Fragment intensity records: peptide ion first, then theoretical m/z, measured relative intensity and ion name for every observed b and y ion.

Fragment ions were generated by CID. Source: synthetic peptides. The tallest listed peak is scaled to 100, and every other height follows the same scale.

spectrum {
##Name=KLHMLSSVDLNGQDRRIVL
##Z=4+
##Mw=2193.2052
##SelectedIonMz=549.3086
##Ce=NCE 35
190.126;1% b3^2 | 208.461;1% b5^3 | 231.170;1% y2 | 242.186;1% b2 | 255.646;1% b4^2 | 257.833;1% y6^3 | 266.483;1% b7^3 | 299.506;1% b8^3 |
300.519;1% y7^3 | 312.189;14% b5^2 | 319.526;1% y8^3 | 328.732;5% y5^2 | 344.254;1% y3 | 355.705;4% b6^2 | 357.540;1% y9^3 | 375.543;1% b10^3 |
379.245;5% b3 | 386.245;1% y6^2 | 395.235;1% y10^3 | 399.221;6% b7^2 | 413.557;1% b11^3 | 432.564;1% b12^3 | 433.577;1% y11^3 | 448.755;16% b8^2 |
450.275;4% y7^2 | 466.600;5% y12^3 | 475.250;3% b13^3 | 478.785;6% y8^2 | 495.611;2% y13^3 | 500.355;2% y4 | 506.268;11% b9^2 | 510.286;5% b4 |
524.622;4% y14^3 | 535.807;29% y9^2 | 562.316;2% y15^3 | 562.810;2% b10^2 | 565.626;1% b15^3 | 592.349;31% y10^2 | 605.996;4% y16^3 | 617.660;1% b16^3 |
619.832;1% b11^2 | 623.370;5% b5 | 648.342;1% b12^2 | 649.862;100% y11^2 | 655.355;1% b17^3 | 656.457;3% y5 | 688.377;11% b18^3 | 699.397;25% y12^2 |
710.402;4% b6 | 712.372;1% b13^2 | 742.913;25% y13^2 | 769.885;3% b14^2 | 786.429;54% y14^2 | 797.434;4% b7 | 842.971;4% y15^2 | 847.936;1% b15^2 |
896.502;1% b8 | 899.542;1% y7 | 908.491;1% y16^2 | 956.564;1% y8 | 982.528;1% b17^2 | 1011.529;1% b9 | 1124.613;1% b10 | 1298.718;1% y11 |
1423.736;1% b13
}

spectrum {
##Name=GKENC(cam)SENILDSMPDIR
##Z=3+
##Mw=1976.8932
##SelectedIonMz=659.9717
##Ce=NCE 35
186.124;1% b2 | 202.119;1% y3^2 | 215.108;1% b4^2 | 250.645;3% y4^2 | 288.203;22% y2 | 295.124;1% b5^2 | 315.166;2% b3 | 316.165;2% y5^2 |
403.161;3% b7^2 | 403.230;3% y3 | 417.195;1% y7^2 | 429.209;2% b4 | 460.182;2% b8^2 | 473.737;8% y8^2 | 500.283;100% y4 | 516.724;20% b9^2 |
530.279;3% y9^2 | 573.266;35% b10^2 | 587.300;3% y10^2 | 589.240;5% b5 | 630.780;19% b11^2 | 631.323;37% y5 | 674.296;12% b12^2 | 676.272;1% b6 |
695.338;2% y12^2 | 718.355;18% y6 | 739.816;81% b13^2 | 775.353;3% y13^2 | 788.343;2% b14^2 | 805.315;4% b7 | 832.374;2% y14^2 | 833.382;43% y7 |
845.856;8% b15^2 | 902.398;5% b16^2 | 919.357;4% b8 | 946.466;19% y8 | 1032.442;8% b9 | 1059.550;2% y9 | 1145.526;3% b10 | 1173.593;1% y10 |
1260.552;1% b11 | 1347.584;1% b12 | 1478.625;1% b13
}

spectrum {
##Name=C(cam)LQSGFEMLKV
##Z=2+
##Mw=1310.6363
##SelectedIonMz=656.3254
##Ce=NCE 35
246.181;48% y2 | 274.122;15% b2 | 310.178;1% y5^2 | 359.265;8% y3 | 402.181;19% b3 | 412.223;2% y7^2 | 489.213;17% b4 | 490.306;15% y4 |
519.768;9% y9^2 | 576.310;11% y10^2 | 597.786;17% b10^2 | 619.348;38% y5 | 693.302;6% b6 | 766.417;8% y6 | 822.345;14% b7 | 823.438;39% y7 |
910.470;49% y8 | 953.386;20% b8 | 1038.529;42% y9 | 1066.470;100% b9 | 1151.613;1% y10 | 1194.565;1% b10
}

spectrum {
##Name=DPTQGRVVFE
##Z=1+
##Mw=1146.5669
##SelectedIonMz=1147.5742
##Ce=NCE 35
442.193;1% b4 | 499.215;1% b5 | 649.367;1% y5 | 655.316;1% b6 | 706.388;1% y6 | 754.384;1% b7 | 834.447;1% y7 | 853.453;1% b8 |
935.495;2% y8 | 1000.521;2% b9 | 1032.547;100% y9
}

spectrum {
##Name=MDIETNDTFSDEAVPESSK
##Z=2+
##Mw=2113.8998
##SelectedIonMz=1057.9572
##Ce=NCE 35
321.177;2% y3 | 360.159;1% b3 | 450.219;1% y4 | 481.227;1% y9^2 | 489.201;1% b4 | 547.272;100% y5 | 590.249;1% b5 | 598.278;1% y11^2 |
646.341;10% y6 | 704.292;1% b6 | 706.315;1% y13^2 | 717.378;4% y7 | 763.336;1% y14^2 | 819.319;3% b7 | 846.420;4% y8 | 878.381;5% y16^2 |
920.367;3% b8 | 934.923;2% y17^2 | 961.447;3% y9 | 992.437;1% y18^2 | 1048.479;14% y10 | 1067.435;1% b9 | 1154.467;1% b10 | 1195.548;7% y11 |
1269.494;2% b11 | 1296.595;5% y12 | 1398.537;5% b12 | 1411.622;4% y13 | 1469.574;10% b13 | 1525.665;3% y14 | 1568.642;92% b14 | 1755.755;2% y16 |
1881.770;2% b17 | 1968.802;1% b18
}

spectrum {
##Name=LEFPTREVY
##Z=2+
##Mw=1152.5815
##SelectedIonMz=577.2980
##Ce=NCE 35
182.081;8% y1 | 243.134;9% b2 | 281.150;2% y2 | 334.174;1% y5^2 | 372.706;1% b6^2 | 382.701;1% y6^2 | 390.202;5% b3 | 410.192;1% y3 |
437.227;1% b7^2 | 456.235;16% y7^2 | 486.761;100% b8^2 | 520.756;1% y8^2 | 566.293;1% y4 | 588.303;1% b5 | 667.341;1% y5 | 744.404;1% b6 |
764.394;14% y6 | 873.446;3% b7 | 911.462;12% y7 | 972.515;25% b8 | 1040.505;1% y8
}

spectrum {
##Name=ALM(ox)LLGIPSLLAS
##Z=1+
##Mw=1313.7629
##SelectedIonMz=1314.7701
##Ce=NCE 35
445.248;2% b4 | 490.287;1% y5 | 558.332;4% b5 | 587.340;33% y6 | 615.353;38% b6 | 700.424;31% y7 | 728.438;60% b7 | 757.445;8% y8 |
825.490;3% b8 | 870.529;4% y9 | 912.522;13% b9 | 983.614;5% y10 | 1025.606;37% b10 | 1130.649;2% y11 | 1138.690;53% b11 | 1209.728;100% b12 |
1243.733;1% y12
}

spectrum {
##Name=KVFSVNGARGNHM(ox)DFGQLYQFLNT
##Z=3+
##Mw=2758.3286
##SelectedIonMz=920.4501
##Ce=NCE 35
281.173;1% b5^2 | 338.195;1% b6^2 | 347.193;2% y3 | 375.239;4% b3 | 402.224;1% b8^2 | 462.271;1% b4 | 480.275;1% b9^2 | 494.261;3% y4 |
561.340;3% b5 | 565.807;2% b11^2 | 622.320;4% y5 | 634.336;6% b12^2 | 675.382;2% b6 | 707.854;5% b13^2 | 732.404;2% b7 | 765.368;23% b14^2 |
785.383;6% y6 | 803.441;5% b8 | 815.372;5% y13^2 | 838.902;10% b15^2 | 867.412;14% b16^2 | 872.393;10% y14^2 | 898.467;10% y7 | 931.442;9% b17^2 |
959.542;3% b9 | 978.955;4% y16^2 | 987.984;44% b18^2 | 1014.473;1% y17^2 | 1026.526;2% y8 | 1042.984;2% y18^2 | 1069.516;63% b19^2 | 1083.547;4% y9 |
1100.005;9% y19^2 | 1130.607;2% b11 | 1133.545;83% b20^2 | 1149.540;4% y20^2 | 1193.056;12% y21^2 | 1207.079;72% b21^2 | 1230.615;5% y10 | 1263.621;100% b22^2 |
1266.590;25% y22^2 | 1267.665;13% b12 | 1316.124;20% y23^2 | 1320.642;8% b23^2 | 1345.642;1% y11 | 1414.701;1% b13 | 1492.678;1% y12 | 1529.728;1% b14 |
1629.737;1% y13 | 1676.796;1% b15 | 1733.818;1% b16 | 1743.780;1% y14
}

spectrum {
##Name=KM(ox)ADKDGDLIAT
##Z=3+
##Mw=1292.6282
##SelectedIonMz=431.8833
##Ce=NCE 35
120.066;1% y1 | 138.572;1% b2^2 | 174.091;2% b3^2 | 191.103;4% y2 | 231.604;1% b4^2 | 276.138;2% b2 | 295.652;2% b5^2 | 304.187;1% y3 |
347.175;2% b3 | 353.165;16% b6^2 | 416.724;7% y8^2 | 417.271;5% y4 | 439.190;6% b8^2 | 462.202;8% b4 | 474.238;1% y9^2 | 495.732;15% b9^2 |
532.298;3% y5 | 552.274;55% b10^2 | 583.274;3% y11^2 | 587.792;100% b11^2 | 590.297;9% b5 | 704.346;1% y7 | 705.324;1% b6 | 762.345;1% b7 |
832.441;1% y8 | 877.372;1% b8 | 947.468;1% y9 | 990.456;1% b9 | 1018.505;1% y10 | 1103.540;1% b10
}

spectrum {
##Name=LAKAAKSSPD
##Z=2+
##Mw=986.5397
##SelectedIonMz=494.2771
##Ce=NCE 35
185.128;3% b2 | 231.098;24% y2 | 313.223;6% b3 | 318.130;4% y3 | 335.716;2% b7^2 | 338.169;1% y7^2 | 379.232;1% b8^2 | 384.261;21% b4 |
402.217;100% y8^2 | 405.162;2% y4 | 427.758;12% b9^2 | 437.735;22% y9^2 | 455.298;8% b5 | 533.257;10% y5 | 583.393;6% b6 | 604.294;37% y6 |
670.425;4% b7 | 675.331;63% y7 | 757.457;19% b8 | 803.426;16% y8 | 854.509;1% b9 | 874.463;1% y9
}

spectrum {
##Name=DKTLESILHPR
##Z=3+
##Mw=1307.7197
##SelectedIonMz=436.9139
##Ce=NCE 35
173.092;3% b3^2 | 175.119;6% y1 | 205.119;6% y3^2 | 244.129;13% b2 | 261.661;12% y4^2 | 272.172;36% y2 | 294.155;1% b5^2 | 318.203;5% y5^2 |
345.177;12% b3 | 361.719;21% y6^2 | 394.213;4% b7^2 | 409.231;62% y3 | 426.240;12% y7^2 | 458.261;2% b4 | 482.782;26% y8^2 | 519.285;11% b9^2 |
522.315;42% y4 | 533.306;100% y9^2 | 567.811;4% b10^2 | 587.304;7% b5 | 597.354;8% y10^2 | 635.399;4% y5 | 674.336;11% b6 | 722.431;9% y6 |
787.420;11% b7 | 851.473;7% y7 | 900.504;4% b8 | 964.557;1% y8 | 1037.563;1% b9
}

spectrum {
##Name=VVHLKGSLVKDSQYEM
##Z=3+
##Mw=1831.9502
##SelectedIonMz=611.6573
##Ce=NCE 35
199.144;1% b2 | 225.147;1% b4^2 | 279.101;2% y2 | 289.195;1% b5^2 | 336.203;2% b3 | 361.221;1% b7^2 | 417.763;1% b8^2 | 442.164;3% y3 |
449.287;2% b4 | 467.298;4% b9^2 | 500.226;1% y8^2 | 531.345;3% b10^2 | 570.223;1% y4 | 577.382;2% b5 | 588.859;3% b11^2 | 600.284;3% y10^2 |
632.375;1% b12^2 | 634.404;1% b6 | 657.255;1% y5 | 692.842;1% y12^2 | 696.404;16% b13^2 | 721.436;1% b7 | 749.385;4% y13^2 | 772.282;1% y6 |
777.936;46% b14^2 | 817.914;13% y14^2 | 834.520;4% b8 | 842.457;100% b15^2 | 867.448;1% y15^2 | 900.377;2% y7 | 933.588;4% b9 | 999.445;1% y8 |
1061.683;1% b10 | 1176.710;1% b11 | 1199.561;1% y10 | 1256.583;1% y11 | 1263.742;1% b12
}